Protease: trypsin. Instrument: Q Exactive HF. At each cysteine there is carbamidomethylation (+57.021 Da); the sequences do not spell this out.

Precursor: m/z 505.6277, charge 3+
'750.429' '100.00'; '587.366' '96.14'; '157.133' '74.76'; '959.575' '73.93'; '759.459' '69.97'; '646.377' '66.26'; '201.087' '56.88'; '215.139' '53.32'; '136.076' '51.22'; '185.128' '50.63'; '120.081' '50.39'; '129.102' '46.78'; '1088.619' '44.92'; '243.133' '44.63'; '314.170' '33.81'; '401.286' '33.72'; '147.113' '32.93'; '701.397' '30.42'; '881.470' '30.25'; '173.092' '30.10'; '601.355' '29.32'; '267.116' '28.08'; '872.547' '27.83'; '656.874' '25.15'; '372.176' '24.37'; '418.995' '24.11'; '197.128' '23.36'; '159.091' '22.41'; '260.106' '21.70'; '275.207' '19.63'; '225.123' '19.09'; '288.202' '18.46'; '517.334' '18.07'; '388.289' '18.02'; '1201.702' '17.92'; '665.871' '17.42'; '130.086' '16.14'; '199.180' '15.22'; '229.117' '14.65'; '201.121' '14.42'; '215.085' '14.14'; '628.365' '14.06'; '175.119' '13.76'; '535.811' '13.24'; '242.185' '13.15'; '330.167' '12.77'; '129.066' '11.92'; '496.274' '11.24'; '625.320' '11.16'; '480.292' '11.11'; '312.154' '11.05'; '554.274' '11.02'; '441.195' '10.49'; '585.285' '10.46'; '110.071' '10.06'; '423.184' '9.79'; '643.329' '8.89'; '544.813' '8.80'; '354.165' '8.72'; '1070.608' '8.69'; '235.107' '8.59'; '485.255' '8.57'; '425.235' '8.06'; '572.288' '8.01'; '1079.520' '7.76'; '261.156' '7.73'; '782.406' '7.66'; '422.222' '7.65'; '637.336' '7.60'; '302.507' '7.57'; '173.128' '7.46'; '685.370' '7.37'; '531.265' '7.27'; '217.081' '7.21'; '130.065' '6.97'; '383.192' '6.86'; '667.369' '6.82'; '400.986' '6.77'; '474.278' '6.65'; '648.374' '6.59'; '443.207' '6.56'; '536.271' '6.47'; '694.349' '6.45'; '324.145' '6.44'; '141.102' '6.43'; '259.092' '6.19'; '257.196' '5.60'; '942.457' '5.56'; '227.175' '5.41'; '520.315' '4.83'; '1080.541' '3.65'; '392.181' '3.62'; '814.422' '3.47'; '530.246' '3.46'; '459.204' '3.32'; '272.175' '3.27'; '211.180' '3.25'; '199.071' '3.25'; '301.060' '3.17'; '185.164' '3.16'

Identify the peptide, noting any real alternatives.
IAELESLIEELKK (0.99)

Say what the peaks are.
a2 at 157.133, y8 at 959.575, y6 at 759.459, y5 at 646.377, b2 at 185.128, y1-H2O at 129.102, y9 at 1088.619, b3 at 314.170, y1 at 147.113, y12++ at 701.397, y10++ at 601.355, y7 at 872.547, y11-H2O++ at 656.874, internal ELE at 372.176, y2 at 275.207, y4 at 517.334, y3 at 388.289, y10 at 1201.702, y11++ at 665.871, y1-NH3 at 130.086, y5-H2O at 628.365, y9-H2O++ at 535.811, internal LES at 330.167, b6-H2O at 625.320, y8++ at 480.292, internal LES-H2O at 312.154, b6 at 643.329, y9++ at 544.813, internal ELE-H2O at 354.165, y9-H2O at 1070.608, y2-H2O at 257.196

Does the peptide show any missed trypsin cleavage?
1, on the C-terminal side of K12.

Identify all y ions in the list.
y1, y2, y3, y4, y5, y6, y7, y8, y9, y10, y11 and y12.